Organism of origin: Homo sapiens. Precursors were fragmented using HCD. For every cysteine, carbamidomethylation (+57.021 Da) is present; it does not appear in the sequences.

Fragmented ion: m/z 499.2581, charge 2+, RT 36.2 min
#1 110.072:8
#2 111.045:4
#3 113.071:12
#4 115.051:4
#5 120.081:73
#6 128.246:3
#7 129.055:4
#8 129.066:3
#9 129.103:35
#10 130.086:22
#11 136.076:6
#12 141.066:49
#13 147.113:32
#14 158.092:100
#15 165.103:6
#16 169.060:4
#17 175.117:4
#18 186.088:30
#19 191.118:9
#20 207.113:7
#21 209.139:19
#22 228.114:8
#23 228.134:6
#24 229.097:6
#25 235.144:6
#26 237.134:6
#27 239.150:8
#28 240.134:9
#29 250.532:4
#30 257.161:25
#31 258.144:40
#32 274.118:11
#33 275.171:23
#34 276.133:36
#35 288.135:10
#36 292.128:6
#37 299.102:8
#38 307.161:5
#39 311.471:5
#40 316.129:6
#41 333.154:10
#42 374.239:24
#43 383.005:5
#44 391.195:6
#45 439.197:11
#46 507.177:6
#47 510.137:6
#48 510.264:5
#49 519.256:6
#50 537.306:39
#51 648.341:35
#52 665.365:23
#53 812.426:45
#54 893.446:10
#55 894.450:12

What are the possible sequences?
NAFQYVQK, probability 99%

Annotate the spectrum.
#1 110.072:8 unknown
#2 111.045:4 unknown
#3 113.071:12 unknown
#4 115.051:4 unknown
#5 120.081:73 immonium F
#6 128.246:3 unknown
#7 129.055:4 unknown
#8 129.066:3 unknown
#9 129.103:35 y1-H2O
#10 130.086:22 y1-NH3
#11 136.076:6 immonium Y
#12 141.066:49 unknown
#13 147.113:32 y1
#14 158.092:100 a2
#15 165.103:6 unknown
#16 169.060:4 b2-NH3
#17 175.117:4 unknown
#18 186.088:30 b2
#19 191.118:9 unknown
#20 207.113:7 unknown
#21 209.139:19 unknown
#22 228.114:8 unknown
#23 228.134:6 int. VQ
#24 229.097:6 unknown
#25 235.144:6 unknown
#26 237.134:6 unknown
#27 239.150:8 unknown
#28 240.134:9 unknown
#29 250.532:4 unknown
#30 257.161:25 y2-H2O
#31 258.144:40 y2-NH3
#32 274.118:11 unknown
#33 275.171:23 y2
#34 276.133:36 int. FQ
#35 288.135:10 unknown
#36 292.128:6 int. QY
#37 299.102:8 unknown
#38 307.161:5 unknown
#39 311.471:5 unknown
#40 316.129:6 b3-NH3
#41 333.154:10 b3
#42 374.239:24 y3
#43 383.005:5 unknown
#44 391.195:6 int. QYV
#45 439.197:11 int. FQY
#46 507.177:6 unknown
#47 510.137:6 unknown
#48 510.264:5 unknown
#49 519.256:6 int. QYVQ
#50 537.306:39 y4
#51 648.341:35 y5-NH3
#52 665.365:23 y5
#53 812.426:45 y6
#54 893.446:10 unknown
#55 894.450:12 unknown